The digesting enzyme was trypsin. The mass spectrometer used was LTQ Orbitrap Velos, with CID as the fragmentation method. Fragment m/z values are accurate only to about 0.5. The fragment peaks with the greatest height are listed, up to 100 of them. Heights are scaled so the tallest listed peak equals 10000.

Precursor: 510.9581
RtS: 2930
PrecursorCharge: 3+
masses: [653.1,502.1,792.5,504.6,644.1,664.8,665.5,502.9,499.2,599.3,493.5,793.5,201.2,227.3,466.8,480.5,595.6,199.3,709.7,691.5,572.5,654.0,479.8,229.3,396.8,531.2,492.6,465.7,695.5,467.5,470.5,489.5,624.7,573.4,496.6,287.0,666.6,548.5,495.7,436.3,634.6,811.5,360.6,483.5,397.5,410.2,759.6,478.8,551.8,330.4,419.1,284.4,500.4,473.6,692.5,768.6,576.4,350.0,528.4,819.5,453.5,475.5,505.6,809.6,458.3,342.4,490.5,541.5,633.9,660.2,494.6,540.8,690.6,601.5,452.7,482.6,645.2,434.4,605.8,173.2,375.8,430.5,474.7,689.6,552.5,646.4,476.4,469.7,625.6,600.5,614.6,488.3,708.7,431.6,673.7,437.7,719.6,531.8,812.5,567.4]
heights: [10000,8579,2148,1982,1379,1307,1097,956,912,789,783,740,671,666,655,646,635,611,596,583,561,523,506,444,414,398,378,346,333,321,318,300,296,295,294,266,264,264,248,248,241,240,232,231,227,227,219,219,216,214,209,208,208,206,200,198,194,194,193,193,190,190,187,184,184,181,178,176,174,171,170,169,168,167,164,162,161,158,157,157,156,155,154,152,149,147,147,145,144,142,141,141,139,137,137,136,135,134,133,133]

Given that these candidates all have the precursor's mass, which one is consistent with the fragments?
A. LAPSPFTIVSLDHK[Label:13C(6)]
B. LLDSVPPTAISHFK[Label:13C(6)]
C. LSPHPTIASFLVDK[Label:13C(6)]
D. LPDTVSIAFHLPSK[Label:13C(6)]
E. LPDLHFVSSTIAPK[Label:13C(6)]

B, peptide LLDSVPPTAISHFK[Label:13C(6)]. The counts of b and y ions that match are 5 for A, 14 for B, 9 for C, 6 for D and 7 for E.

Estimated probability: 99%
Matched peaks: a2 at 199.3 | b2 at 227.3 | y9^2+ at 502.1 | b10^2+ at 504.6 | y12-H2O^2+ at 644.1 | y12^2+ at 653.1 | y7-NH3 at 792.5 | y7-NH3 isotope at 793.5